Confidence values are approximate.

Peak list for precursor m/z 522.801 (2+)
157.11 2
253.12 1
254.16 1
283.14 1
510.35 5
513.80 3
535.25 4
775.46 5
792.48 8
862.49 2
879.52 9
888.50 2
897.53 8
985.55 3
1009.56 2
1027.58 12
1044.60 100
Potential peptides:
* RPKKPGQSF (near certain)
Molecular formula: C47H77N15O12
Explained intensity: 84%
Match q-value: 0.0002
Protein: U2 snRNP-associated SURP motif-containing protein (U2SURP, O15042)
Protein positions: 863-871
Taxon: Homo sapiens
Neutral mass: 1043.587 Da
Order not shown by the fragments: P5-Q7
Peak annotations: 253.12 = y2, 254.16 = b2, 283.14 = PGQ internal, 510.35 = b4, 513.80 = precursor-H2O++, 535.25 = y5, 775.46 = b7-NH3, 792.48 = b7, 862.49 = b8-NH3, 879.52 = b8, 888.50 = y8, 1044.60 = precursor

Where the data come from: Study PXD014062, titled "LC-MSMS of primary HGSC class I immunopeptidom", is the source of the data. This one is from Homo sapiens. Experimental condition: material: ovarian tumor tissue; clinical group: high-grade serous ovarian carcinoma; extract: MHC class I immunoprecipitated peptides (W6/32). Keep in mind that nobody digested this sample with a protease before measuring it. Source instrument: Q Exactive HF.